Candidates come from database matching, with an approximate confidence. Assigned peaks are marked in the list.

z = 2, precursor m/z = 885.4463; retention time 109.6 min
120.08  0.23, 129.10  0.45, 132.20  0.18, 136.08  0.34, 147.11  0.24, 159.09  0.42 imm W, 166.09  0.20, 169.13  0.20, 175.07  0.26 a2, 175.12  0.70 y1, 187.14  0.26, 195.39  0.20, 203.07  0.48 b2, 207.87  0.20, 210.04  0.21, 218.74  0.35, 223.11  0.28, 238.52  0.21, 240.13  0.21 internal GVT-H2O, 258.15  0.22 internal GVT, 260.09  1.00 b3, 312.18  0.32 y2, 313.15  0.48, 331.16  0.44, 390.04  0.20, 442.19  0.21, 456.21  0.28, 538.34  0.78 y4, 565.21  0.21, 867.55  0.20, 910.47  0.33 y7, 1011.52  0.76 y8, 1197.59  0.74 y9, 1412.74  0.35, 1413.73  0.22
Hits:
* SDGVTLWTQEDLLHR (firm)
Backbone bonds with an ion: 8 of 14
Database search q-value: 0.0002

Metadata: The study covers Candida albicans and Proteus mirabilis HI4320. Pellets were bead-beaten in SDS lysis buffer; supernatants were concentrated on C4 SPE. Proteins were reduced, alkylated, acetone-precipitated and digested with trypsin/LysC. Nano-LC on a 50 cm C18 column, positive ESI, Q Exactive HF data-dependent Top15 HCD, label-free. The sample: strain: HI4320; medium: KBM cell culture medium; treatment: none (unconditioned medium); time: 5 h. Peptides were produced with trypsin as the protease. Measurements were performed with Q Exactive HF as the instrument.